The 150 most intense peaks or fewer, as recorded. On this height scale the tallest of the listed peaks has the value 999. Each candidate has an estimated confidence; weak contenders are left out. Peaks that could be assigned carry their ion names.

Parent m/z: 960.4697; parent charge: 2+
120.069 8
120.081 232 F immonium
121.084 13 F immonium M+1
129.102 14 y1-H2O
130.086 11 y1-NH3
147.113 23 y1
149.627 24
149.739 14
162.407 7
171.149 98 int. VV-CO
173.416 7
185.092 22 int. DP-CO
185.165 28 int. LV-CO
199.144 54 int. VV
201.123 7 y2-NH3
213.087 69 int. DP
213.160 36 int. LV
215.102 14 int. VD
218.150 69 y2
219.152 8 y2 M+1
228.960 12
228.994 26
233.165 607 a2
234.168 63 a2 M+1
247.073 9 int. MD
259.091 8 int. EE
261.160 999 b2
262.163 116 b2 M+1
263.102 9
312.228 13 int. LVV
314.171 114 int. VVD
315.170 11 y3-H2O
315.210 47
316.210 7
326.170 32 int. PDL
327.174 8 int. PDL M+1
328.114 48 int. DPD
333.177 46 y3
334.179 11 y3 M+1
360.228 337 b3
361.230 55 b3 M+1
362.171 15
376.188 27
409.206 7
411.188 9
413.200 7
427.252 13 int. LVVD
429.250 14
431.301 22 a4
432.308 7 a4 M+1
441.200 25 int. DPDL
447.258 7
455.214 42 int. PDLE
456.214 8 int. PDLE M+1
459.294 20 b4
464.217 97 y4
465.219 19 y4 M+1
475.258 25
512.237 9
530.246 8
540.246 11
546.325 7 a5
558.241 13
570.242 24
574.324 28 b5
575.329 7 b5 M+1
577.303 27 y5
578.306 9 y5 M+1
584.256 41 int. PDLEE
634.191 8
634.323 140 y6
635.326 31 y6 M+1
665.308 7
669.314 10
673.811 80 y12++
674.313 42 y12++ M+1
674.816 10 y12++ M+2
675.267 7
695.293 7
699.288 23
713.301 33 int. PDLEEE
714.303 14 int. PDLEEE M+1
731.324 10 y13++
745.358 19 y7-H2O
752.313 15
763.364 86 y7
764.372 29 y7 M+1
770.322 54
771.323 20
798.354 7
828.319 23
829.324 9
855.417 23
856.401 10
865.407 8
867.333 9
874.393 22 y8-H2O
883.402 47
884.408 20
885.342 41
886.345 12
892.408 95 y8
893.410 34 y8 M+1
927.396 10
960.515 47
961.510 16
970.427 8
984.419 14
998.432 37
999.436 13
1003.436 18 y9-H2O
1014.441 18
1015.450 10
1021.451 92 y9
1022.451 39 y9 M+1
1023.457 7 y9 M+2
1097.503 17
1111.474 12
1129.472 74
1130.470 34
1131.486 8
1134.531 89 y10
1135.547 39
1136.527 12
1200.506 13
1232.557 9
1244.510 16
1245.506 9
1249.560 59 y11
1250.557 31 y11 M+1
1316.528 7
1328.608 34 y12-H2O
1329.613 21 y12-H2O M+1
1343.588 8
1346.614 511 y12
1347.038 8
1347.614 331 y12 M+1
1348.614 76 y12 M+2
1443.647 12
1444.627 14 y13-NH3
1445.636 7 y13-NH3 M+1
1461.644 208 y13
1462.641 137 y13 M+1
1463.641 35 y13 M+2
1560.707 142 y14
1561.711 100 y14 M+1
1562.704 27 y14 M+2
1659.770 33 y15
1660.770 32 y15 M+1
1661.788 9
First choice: FLVVDPDLEEEGIMDAK (near certain)
Modifications: none; Chemical formula: C85H134N18O30S; Mass error: +0.8 ppm; Cleavages seen: 15 of 16; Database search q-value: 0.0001; Observed mass: 1918.925 Da

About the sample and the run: The digestion used trypsin. Fragmentation was carried out by HCD, with Orbitrap Exploris 480 as the instrument.